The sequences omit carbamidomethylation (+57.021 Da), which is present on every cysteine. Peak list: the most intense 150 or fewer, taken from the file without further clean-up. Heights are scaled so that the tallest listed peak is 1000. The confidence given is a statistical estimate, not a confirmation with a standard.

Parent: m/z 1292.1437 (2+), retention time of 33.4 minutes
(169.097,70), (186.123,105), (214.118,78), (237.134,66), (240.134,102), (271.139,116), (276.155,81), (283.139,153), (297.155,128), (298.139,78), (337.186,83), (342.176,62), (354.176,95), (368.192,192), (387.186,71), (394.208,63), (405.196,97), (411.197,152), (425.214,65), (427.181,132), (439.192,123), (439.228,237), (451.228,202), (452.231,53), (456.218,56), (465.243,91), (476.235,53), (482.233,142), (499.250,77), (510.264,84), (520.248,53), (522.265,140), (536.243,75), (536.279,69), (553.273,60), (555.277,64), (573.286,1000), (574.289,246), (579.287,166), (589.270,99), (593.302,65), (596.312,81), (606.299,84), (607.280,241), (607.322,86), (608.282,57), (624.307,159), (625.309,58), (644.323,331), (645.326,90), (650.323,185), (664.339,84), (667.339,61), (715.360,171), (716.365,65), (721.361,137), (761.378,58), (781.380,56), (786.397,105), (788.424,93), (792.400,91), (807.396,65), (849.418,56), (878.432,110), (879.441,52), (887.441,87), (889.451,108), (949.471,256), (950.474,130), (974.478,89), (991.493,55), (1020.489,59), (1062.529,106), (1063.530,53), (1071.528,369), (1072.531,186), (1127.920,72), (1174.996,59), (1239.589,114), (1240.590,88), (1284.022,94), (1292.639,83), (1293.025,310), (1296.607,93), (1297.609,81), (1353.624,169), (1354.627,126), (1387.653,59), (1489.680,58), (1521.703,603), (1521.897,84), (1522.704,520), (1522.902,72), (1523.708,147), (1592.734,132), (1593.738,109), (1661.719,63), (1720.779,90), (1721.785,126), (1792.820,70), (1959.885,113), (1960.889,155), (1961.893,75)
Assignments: 276.155 is y2 | 405.196 is y3 | 476.235 is y4 | 573.286 is y5 | 644.323 is y6 | 715.360 is y7 | 786.397 is y8 | 887.441 is y9 | 974.478 is y10 | 1071.528 is y11 | 761.378 is y17++ | 214.118 is b2 | 271.139 is b3 | 342.176 is b4 | 456.218 is b6 | 553.273 is b7 | 624.307 is b8 | 721.361 is b9 | 792.400 is b10 | 991.493 is b13 | 1062.529 is b14 | 387.186 is y3-H2O | 555.277 is y5-H2O | 439.192 is b6-NH3 | 536.243 is b7-NH3 | 606.299 is b8-H2O | 607.280 is b8-NH3 | 186.123 is a2 | 596.312 is a8 | 240.134 is internal APA | 283.139 is internal AGGP | 297.155 is internal PAAG | 298.139 is internal PAE | 337.186 is internal PAPA | 368.192 is internal PAAGA | 427.181 is internal PAEE | 439.228 is internal PAAGAA | 451.228 is internal PAGGPA | 465.243 is internal PAPAAG | 499.250 is internal PSTAAA | 452.231 is internal PAGGPA isotope | 574.289 is y5 isotope | 608.282 is b8-NH3 isotope | 625.309 is b8 isotope | 645.326 is y6 isotope | 716.365 is y7 isotope | 1063.530 is b14 isotope | 1072.531 is y11 isotope
Leading candidate: NVGAGGPAPAAGAAPAGGPAPSTAAAPAEEK
ID confidence: 99%
Elemental formula: C110H175N33O39
Calculated monoisotopic mass: 2582.2725 Da
Protein: Large ribosomal subunit protein P1 (RPLP1, P05386)
Position in protein: 62-92
Taxon: Homo sapiens
Residues whose order the peaks leave open: N1-V2, A11-A13, P15-A20, E30-K31

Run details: In terms of species, the sample is from Homo sapiens. Experimental condition: clinical group: histologically normal; time: fetal; material: liver; extract: basic reversed-phase peptide fractionation; method: basic reversed-phase fractionation, LTQ Orbitrap Elite; fraction: 15. Fragmentation type: HCD.